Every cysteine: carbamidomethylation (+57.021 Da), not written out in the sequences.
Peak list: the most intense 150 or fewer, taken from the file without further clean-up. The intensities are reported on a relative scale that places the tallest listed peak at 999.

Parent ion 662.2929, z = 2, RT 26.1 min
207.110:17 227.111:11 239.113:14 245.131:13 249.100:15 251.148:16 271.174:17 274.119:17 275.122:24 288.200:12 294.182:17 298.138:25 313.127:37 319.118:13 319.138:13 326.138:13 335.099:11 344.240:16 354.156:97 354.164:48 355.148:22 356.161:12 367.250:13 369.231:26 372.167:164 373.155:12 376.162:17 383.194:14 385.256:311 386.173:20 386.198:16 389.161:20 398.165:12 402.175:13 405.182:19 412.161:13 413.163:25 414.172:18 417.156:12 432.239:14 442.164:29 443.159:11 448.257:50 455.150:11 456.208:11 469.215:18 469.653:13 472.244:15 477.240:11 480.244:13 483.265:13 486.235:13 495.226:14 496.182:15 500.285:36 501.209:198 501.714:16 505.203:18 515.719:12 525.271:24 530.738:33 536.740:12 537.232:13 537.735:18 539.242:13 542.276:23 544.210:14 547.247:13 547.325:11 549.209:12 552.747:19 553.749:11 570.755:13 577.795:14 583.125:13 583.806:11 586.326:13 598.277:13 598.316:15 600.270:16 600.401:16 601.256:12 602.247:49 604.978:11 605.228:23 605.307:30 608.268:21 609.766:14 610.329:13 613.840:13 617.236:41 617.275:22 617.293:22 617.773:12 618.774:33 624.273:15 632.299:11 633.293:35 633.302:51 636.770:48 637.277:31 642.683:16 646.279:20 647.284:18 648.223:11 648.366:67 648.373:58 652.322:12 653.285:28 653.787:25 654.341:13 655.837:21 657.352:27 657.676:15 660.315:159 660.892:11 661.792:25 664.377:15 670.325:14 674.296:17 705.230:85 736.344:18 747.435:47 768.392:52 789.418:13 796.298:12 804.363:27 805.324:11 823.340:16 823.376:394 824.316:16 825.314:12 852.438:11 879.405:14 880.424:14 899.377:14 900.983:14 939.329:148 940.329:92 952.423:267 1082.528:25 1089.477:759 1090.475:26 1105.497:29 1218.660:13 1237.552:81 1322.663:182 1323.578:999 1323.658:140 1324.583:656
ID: SFHEYCDPLR
Estimated confidence: firm
Elemental formula: C58H82N16O18S; Mass error: -0.1 ppm; Share of listed intensity explained: 61%; Bonds covered: 8 of 9; From protein: DNA polymerase III subunit epsilon (dnaQ, A0A0H3C3K6); Protein positions: 39-48; Taxon: Caulobacter vibrioides; Stretches of unproven order: L9-R10
Annotation: 1323.578: precursor; 1089.477: y8; 1324.583: precursor isotope; 823.376: y6; 385.256: y3; 952.423: y7; 501.209: b4; 372.167: b3; 660.315: y5; 939.329: b7; 354.156: b3-H2O; 940.329: b7 isotope; 500.285: y4; 618.774: y9 2+; 653.285: precursor-H2O 2+; 1090.475: y8 isotope; 653.787: precursor-H2O 2+ isotope; 207.110: a2; 271.174: y2-NH3; 609.766: y9-H2O 2+; 288.200: y2

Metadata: Species of origin: Caulobacter vibrioides NA1000. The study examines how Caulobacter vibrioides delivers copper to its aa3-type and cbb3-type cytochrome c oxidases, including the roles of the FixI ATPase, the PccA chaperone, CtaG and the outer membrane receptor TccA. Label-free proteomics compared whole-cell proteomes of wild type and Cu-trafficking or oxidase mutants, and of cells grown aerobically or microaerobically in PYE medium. The sample: strain: NA1000; material: whole cells. Proteins were proteolysed with trypsin. MS/MS acquired on timsTOF Pro.